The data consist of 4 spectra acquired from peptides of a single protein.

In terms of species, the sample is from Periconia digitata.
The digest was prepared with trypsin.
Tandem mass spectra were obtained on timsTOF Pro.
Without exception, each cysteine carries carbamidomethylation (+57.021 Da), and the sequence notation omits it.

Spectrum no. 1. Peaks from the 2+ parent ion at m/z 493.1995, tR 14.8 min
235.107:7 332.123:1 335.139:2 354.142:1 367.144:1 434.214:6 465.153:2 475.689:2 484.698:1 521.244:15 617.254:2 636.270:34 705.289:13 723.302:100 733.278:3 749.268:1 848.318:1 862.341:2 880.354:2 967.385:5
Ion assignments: y6+ (723.302), y5+ (636.270), y4+ (521.244), y6-H2O+ (705.289), a2+ (235.107), y3+ (434.214), b4+ (465.153), b3-H2O+ (332.123)
Sequence: DFSDSVCR [0.99]

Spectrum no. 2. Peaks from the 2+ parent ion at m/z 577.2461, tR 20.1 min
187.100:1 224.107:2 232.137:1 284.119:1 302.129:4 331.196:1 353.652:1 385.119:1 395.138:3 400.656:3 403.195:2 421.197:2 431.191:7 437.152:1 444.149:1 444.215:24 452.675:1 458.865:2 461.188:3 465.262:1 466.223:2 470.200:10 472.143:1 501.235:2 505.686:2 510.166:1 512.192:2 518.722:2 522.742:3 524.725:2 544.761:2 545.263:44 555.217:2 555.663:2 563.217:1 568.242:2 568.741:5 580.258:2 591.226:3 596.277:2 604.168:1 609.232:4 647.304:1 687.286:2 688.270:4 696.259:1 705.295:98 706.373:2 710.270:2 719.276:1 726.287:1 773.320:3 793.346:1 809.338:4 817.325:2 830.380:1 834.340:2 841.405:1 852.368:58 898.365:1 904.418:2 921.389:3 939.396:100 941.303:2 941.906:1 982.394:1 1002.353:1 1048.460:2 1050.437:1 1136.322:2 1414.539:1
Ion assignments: y8+ (939.396), y6+ (705.295), y7+ (852.368), y5+ (545.263), y4+ (444.215), y8++ (470.200), b4-H2O+ (431.191), p-NH3++ (568.741), b5+ (609.232), b3+ (302.129), y6-NH3+ (688.270), internal SFC (395.138), b5-H2O+ (591.226), y8-H2O+ (921.389), y8-H2O++ (461.188), p-H2O++ (568.242), y6-H2O+ (687.286), y7-H2O+ (834.340), b6+ (710.270), b3-H2O+ (284.119), y2+ (232.137)
Sequence: DVSFCTPDGR [0.99]

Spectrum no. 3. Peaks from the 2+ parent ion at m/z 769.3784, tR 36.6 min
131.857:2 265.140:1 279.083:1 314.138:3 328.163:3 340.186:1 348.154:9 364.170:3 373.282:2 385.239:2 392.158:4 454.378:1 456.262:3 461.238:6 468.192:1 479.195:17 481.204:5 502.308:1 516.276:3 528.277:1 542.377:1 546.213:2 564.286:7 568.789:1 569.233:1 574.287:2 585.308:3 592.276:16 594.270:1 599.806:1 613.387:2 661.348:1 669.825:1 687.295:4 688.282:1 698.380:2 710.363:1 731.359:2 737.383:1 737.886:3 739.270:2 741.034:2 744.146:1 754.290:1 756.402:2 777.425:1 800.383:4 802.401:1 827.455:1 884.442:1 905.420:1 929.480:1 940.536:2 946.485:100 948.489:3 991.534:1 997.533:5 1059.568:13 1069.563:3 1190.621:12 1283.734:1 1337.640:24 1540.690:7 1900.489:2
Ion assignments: y8+ (946.485), y11+ (1337.640), b4+ (479.195), b5+ (592.276), y9+ (1059.568), y10+ (1190.621), b3+ (348.154), a5+ (564.286), internal PTDMEI (687.295), y3+ (373.282), y6-NH3+ (731.359), p-CH4SO++ (737.383), internal M[+15.9949]M (279.083), y8-NH3+ (929.480), b8+ (905.420)
Sequence: SLM[+15.9949]MLPTDMEIIK [0.99]

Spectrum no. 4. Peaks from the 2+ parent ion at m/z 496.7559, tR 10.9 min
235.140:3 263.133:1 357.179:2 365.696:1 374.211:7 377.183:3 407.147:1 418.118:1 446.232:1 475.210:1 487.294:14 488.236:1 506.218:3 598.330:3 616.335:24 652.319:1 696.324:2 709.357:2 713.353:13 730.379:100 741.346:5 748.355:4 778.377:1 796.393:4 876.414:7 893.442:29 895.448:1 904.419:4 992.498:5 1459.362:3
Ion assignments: y6+ (730.379), y7+ (893.442), y5+ (616.335), y4+ (487.294), y6-NH3+ (713.353), y7-NH3+ (876.414), y3+ (374.211), y5-H2O+ (598.330), b3+ (377.183), a2+ (235.140), b4+ (506.218), y6-NH3++ (357.179), y6++ (365.696), b2+ (263.133)
Sequence: VYNEIAQR [0.99]

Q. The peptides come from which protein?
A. Peroxidase (PDIGIT_LOCUS11317, A0A9W4ULI4).

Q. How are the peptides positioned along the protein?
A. VYNEIAQR (105-112), DVSFCTPDGR (216-225), SLMMLPTDMEIIK (311-323), DFSDSVCR (344-351).

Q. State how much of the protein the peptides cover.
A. 39 of the 374 residues, or 10%.